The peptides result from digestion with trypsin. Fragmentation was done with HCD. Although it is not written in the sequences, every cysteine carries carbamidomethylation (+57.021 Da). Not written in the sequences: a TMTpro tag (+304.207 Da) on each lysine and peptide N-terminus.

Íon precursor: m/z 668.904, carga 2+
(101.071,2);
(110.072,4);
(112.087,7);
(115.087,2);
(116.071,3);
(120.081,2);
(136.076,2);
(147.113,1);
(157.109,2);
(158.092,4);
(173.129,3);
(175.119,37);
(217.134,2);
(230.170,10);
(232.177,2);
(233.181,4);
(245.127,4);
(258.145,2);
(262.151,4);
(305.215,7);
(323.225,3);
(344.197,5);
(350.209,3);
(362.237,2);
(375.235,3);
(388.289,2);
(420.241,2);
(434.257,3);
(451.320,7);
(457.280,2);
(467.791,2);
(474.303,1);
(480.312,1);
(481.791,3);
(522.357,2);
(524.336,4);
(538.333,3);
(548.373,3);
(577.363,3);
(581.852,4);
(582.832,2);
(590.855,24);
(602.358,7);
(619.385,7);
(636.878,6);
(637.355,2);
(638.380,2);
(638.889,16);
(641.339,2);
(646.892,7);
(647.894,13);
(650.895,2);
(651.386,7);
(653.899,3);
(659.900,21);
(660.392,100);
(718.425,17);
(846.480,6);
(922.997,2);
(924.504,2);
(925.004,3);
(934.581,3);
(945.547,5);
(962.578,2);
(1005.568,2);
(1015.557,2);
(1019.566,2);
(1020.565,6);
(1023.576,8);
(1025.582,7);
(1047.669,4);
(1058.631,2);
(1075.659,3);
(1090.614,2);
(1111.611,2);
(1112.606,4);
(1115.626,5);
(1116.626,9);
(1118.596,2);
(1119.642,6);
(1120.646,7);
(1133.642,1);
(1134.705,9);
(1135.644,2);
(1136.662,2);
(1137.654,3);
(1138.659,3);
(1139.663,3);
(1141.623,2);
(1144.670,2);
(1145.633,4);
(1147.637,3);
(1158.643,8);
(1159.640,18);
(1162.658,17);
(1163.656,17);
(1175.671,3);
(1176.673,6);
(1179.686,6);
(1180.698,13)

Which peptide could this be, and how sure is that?
GTRPFVISR
P(correct): 98%

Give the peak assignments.
ion	m/z
imm R-NH3	112.09
imm F	120.08
y1-H2O	157.11
y1-NH3	158.09
y1	175.12
y2-NH3	245.13
y2	262.15
cleaved tag	305.22
internal PFV	344.20
b4-NH3²⁺	350.21
b1	362.24
y3	375.24
y4-NH3	457.28
y4	474.30
b6²⁺	481.79
b7²⁺	538.33
b8²⁺	581.85
b3-NH3	602.36
b3	619.39
p-H2O²⁺	659.90
p-NH3²⁺	660.39
y6	718.43
b5-NH3	846.48
a6	934.58
b6-NH3	945.55
b6	962.58
a7	1047.67
b7-NH3	1058.63
b7	1075.66

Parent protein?
Lysosomal alpha-glucosidase (GAA, P10253, Homo sapiens), residues 592 to 600.

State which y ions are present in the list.
y1, y2, y3, y4 and y6.

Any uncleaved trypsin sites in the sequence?
Missed cleavages: none.